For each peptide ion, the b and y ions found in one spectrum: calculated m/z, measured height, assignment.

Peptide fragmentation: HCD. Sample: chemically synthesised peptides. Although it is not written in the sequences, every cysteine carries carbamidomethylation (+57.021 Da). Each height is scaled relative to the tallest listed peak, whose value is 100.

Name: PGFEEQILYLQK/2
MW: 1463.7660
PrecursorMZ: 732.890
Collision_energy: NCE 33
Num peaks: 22
147.11 38 y1
155.08 100 b2
275.17 48 y2
302.15 50 b3
388.26 58 y3
431.19 61 b4
551.32 78 y4
560.24 32 b5
655.85 2 y10(2+)
664.40 56 y5
688.29 50 b6
777.49 26 y6
801.38 59 b7
905.55 23 y7
914.46 43 b8
1034.59 35 y8
1077.53 26 b9
1163.63 24 y9
1190.61 7 b10
1310.70 13 y10
1318.67 2 b11
1367.72 27 y11

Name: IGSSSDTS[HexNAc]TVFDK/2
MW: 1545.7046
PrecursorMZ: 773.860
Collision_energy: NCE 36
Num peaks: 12
147.11 36 y1
171.11 91 b2
258.14 14 b3
262.14 55 y2
409.21 100 y3
508.28 59 y4
547.24 12 b6
609.32 47 y5
648.28 10 b7
717.32 13 y12(2+)
899.44 27 y6
1000.48 28 y7

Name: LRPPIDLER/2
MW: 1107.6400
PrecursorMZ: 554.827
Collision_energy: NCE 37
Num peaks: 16
175.12 35 y1
270.19 38 b2
304.16 1 y2
346.71 2 b6(2+)
371.71 9 y6(2+)
417.25 43 y3
420.23 31 y7(2+)
498.29 3 y8(2+)
532.27 3 y4
577.38 2 b5
645.36 3 y5
692.41 45 b6
742.41 16 y6
805.49 6 b7
839.46 100 y7
934.54 10 b8

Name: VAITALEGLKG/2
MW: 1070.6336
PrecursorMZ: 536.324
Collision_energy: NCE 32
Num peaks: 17
171.11 62 b2
204.13 21 y2
284.20 9 b3
317.22 3 y3
344.21 2 y7(2+)
374.24 18 y4
385.24 10 b4
451.27 4 y9(2+)
456.28 8 b5
503.28 15 y5
616.37 23 y6
687.40 42 y7
698.41 3 b7
755.43 2 b8
788.45 100 y8
901.54 47 y9
972.57 28 y10

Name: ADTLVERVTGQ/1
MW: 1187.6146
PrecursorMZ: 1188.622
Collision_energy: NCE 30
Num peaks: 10
288.12 4 b3
401.20 7 b4
500.27 9 b5
560.32 17 y5
785.42 11 b7
788.43 3 y7
884.48 3 b8
985.53 7 b9
1002.56 100 y9
1042.55 9 b10

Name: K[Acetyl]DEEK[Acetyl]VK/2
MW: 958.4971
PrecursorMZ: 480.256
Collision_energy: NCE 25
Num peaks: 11
147.11 41 y1
246.18 20 y2
286.14 62 b2
415.18 15 b3
416.29 14 y3
544.22 16 b4
545.33 23 y4
674.37 100 y5
714.33 19 b5
789.40 88 y6
813.40 19 b6

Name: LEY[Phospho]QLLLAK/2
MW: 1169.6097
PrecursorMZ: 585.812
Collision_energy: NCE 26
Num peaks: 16
147.11 22 y1
218.15 44 y2
243.13 47 b2
331.23 40 y3
444.32 23 y4
486.16 14 b3
529.27 27 y8(2+)
557.40 14 y5
614.22 13 b4
685.46 12 y6
727.31 20 b5
840.39 23 b6
928.49 100 y7
953.47 10 b7
1024.51 5 b8
1057.53 31 y8

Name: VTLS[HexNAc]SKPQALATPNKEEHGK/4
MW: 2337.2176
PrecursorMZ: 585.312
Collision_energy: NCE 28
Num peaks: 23
147.11 2 y1
201.12 55 b2
204.13 18 y2
314.21 1 b3
341.19 12 y3
469.74 34 y8(2+)
470.24 22 y4
520.26 16 y9(2+)
549.97 1 y15(3+)
555.78 5 y10(2+)
578.98 4 y16(3+)
612.32 4 y11(2+)
647.84 4 y12(2+)
713.37 100 y18(3+)
727.37 2 y6
760.40 57 y14(2+)
824.44 9 y15(2+)
867.96 21 y16(2+)
938.47 43 y8
1039.52 11 y9
1110.55 10 y10
1223.64 1 y11
1519.79 2 y14

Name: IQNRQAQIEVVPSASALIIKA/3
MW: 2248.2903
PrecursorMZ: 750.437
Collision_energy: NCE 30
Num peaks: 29
218.15 11 y2
242.15 8 b2
331.23 5 y3
356.19 3 b3
420.23 34 b7(2+)
444.32 4 y4
476.77 27 b8(2+)
485.80 52 y10(2+)
512.29 2 b4
535.33 7 y11(2+)
541.29 100 b9(2+)
557.40 3 y5
590.83 31 b10(2+)
628.44 2 y6
640.36 34 b11(2+)
711.39 9 b6
715.47 4 y7
786.51 5 y8
839.45 22 b7
869.51 1 y17(2+)
873.54 9 y9
952.53 9 b8
970.59 98 y10
1069.66 10 y11
1081.57 18 b9
1168.73 5 y12
1180.64 16 b10
1279.71 19 b11
1297.77 2 y13